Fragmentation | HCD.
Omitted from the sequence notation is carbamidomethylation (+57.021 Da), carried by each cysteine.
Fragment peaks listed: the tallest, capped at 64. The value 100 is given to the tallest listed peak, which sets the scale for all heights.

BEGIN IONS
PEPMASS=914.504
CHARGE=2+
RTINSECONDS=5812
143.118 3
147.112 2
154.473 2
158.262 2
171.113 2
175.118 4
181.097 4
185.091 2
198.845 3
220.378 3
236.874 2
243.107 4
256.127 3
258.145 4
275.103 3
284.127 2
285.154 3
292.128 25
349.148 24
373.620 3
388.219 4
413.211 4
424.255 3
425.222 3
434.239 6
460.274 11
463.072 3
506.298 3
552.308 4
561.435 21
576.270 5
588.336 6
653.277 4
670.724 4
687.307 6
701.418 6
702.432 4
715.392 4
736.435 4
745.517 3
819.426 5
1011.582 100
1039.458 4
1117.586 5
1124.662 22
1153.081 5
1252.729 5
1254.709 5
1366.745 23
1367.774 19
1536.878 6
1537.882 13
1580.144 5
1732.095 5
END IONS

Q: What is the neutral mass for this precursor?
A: Using (m/z − 1.00728) × 2, the mass is 1826.993 Da.

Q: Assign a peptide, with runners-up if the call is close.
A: YQGINQLPNVIQALEK
How sure: very high

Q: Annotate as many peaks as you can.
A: internal GI-CO 143.12; y1 147.11; internal GI 171.11; internal NQ 243.11; y2-H2O 258.15; b2-NH3 275.10; internal GIN 285.15; b2 292.13; b3 349.15; internal QGIN 413.21; internal LPNV 424.26; y4 460.27; y9++ 506.30; internal PNVIQ 552.31; b5 576.27; y5 588.34; b6-NH3 687.31; y6 701.42; y9 1011.58; y10 1124.66; y11 1252.73; y12 1366.75; y14 1536.88

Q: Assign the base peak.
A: m/z 1011.582: y9, the last 9 residues (PNVIQALEK), charge 1+.

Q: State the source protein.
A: DNA mismatch repair protein Msh2 (MSH2, P43246), residues 408 to 423.

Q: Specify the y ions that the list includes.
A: y1, y4, y5, y6, y9, y10, y11, y12 and y14.

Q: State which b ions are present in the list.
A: b2, b3 and b5.